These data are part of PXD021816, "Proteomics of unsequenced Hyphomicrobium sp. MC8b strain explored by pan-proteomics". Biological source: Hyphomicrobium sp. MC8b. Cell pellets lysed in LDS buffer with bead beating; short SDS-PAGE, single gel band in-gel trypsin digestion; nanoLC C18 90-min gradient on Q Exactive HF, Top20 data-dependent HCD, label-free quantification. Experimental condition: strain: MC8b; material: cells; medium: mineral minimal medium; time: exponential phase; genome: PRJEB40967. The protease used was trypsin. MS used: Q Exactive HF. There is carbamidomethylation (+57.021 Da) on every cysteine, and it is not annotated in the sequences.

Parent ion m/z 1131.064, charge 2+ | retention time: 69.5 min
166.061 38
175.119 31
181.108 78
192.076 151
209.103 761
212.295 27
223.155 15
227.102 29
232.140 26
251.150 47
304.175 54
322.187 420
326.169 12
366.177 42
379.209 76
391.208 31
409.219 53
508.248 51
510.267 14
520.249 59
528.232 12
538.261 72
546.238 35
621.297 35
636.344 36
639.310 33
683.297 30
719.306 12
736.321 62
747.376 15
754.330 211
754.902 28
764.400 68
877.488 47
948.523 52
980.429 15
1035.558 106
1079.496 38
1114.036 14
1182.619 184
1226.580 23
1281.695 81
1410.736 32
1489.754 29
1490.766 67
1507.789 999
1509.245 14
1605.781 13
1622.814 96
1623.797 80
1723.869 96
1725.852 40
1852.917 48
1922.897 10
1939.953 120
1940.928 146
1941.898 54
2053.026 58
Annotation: 175.119 -> y1; 232.140 -> y2; 379.209 -> y3; 508.248 -> y4; 636.344 -> y5; 764.400 -> y6; 877.488 -> y7; 948.523 -> y8; 1035.558 -> y9; 1182.619 -> y10; 2053.026 -> y18; 209.103 -> b2; 1079.496 -> b10; 1226.580 -> b11; 747.376 -> y6-NH3; 181.108 -> a2
Potential peptides:
  AHVSETDPEIFSAIQKEFGR (very strong, 98%)
Elemental formula: C100H153N27O33 | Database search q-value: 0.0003 | Measured neutral mass: 2260.113 Da